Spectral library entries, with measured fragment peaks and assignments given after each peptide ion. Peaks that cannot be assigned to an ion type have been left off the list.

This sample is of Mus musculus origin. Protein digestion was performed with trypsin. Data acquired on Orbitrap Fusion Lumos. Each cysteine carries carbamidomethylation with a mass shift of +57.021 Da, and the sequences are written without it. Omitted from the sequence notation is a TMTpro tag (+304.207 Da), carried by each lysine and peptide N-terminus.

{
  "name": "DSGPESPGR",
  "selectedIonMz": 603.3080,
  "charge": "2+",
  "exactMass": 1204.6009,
  "masses": [112.087, 158.092, 175.119, 305.214, 312.166, 314.134, 329.193, 398.214, 399.198, 416.225, 420.241, 507.273, 564.294, 594.303, 642.320, 699.342, 762.395, 768.361, 786.373, 790.389, 849.426, 859.410, 877.419, 1205.608],
  "heights": [4, 6, 34, 9, 21, 3, 13, 3, 5, 33, 15, 4, 12, 3, 4, 7, 4, 4, 80, 14, 4, 6, 8, 100],
  "label": ["immonium R-NH3", "y1-NH3", "y1", "whole tag", "y3-NH3", "int. PES", "y3", "y4-H2O", "y4-NH3", "y4", "b1", "b2", "b3", "p-H2O(2+)", "y6", "y7", "a5", "y8-H2O", "y8", "b5", "a6", "b6-H2O", "b6", "p"]
}
Estimated confidence: firm

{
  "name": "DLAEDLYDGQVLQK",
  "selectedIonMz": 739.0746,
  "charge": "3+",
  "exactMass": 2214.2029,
  "masses": [136.075, 173.055, 186.087, 227.066, 242.149, 245.076, 251.102, 279.097, 285.155, 301.114, 305.214, 316.113, 336.119, 392.181, 420.241, 451.319, 464.177, 505.329, 533.325, 561.366, 562.351, 576.366, 579.378, 604.362, 692.461, 705.409, 733.404, 791.530, 830.421, 848.431, 933.520, 943.505, 961.515, 1096.582, 1124.577, 1239.603, 1296.626, 1424.682],
  "heights": [30, 3, 5, 2, 2, 5, 2, 7, 2, 5, 8, 2, 2, 2, 14, 36, 3, 2, 17, 3, 15, 2, 24, 27, 28, 2, 15, 6, 3, 100, 4, 2, 40, 2, 8, 5, 3, 2],
  "label": ["immonium Y", "int. DG", "int. GQ", "int. ED-H2O", "int. LQ", "int. ED", "int. YD-CO", "int. YD", "int. GQV", "int. DGQ", "whole tag", "int. AED", "int. YDG", "int. DLY", "b1", "y1", "int. YDGQ", "a2", "b2", "y2-H2O", "y2-NH3", "a3", "y2", "b3", "y3", "a4", "b4", "y4", "b5-H2O", "b5", "a6", "b6-H2O", "b6", "a7", "b7", "b8", "b9", "b10"]
}
Estimated confidence: firm